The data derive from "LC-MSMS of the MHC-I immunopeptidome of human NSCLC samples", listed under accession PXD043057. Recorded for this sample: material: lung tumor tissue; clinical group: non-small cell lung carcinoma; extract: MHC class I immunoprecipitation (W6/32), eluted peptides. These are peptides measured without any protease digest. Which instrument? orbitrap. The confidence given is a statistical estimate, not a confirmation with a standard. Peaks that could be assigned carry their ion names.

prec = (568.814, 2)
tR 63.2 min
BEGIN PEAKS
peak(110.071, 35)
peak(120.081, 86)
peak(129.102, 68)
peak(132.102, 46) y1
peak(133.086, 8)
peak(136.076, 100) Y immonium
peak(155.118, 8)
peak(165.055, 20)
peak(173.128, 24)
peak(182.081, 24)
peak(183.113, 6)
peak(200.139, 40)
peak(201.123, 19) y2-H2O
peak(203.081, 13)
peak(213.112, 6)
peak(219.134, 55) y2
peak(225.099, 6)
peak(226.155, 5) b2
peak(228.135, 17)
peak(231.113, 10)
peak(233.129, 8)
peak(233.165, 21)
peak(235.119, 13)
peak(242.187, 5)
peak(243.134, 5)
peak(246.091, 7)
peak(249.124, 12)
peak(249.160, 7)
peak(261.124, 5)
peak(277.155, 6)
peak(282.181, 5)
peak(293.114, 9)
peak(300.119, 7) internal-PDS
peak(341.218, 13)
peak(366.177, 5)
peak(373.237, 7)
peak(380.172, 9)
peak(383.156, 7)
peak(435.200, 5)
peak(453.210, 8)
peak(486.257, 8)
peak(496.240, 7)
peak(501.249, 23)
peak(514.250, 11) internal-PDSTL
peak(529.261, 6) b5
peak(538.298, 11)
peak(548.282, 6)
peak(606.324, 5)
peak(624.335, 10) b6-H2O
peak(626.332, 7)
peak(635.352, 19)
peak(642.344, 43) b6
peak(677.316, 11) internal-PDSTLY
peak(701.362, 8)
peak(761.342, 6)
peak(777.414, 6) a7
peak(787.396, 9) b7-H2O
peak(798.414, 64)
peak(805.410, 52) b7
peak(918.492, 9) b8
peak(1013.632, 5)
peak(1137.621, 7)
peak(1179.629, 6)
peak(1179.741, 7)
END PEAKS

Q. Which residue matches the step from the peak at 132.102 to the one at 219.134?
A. Subtraction gives 87.032, which matches the residue mass of serine (S) (87.032).

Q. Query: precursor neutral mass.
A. 1135.613 Da; that is (m/z − 1.00728) times 2.

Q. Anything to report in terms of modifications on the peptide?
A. No reportable modification.

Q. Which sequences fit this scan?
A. KPDSTLYLSL
P(correct): 0.99

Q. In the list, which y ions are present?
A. y1 and y2.

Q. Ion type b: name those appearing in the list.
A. b2, b5, b6, b7 and b8.

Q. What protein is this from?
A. Integrator complex subunit 1 (INTS1, Q8N201), residues 155 to 164.

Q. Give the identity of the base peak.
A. The peak at m/z 136.076 belongs to Y immonium, i.e. the immonium ion of tyrosine.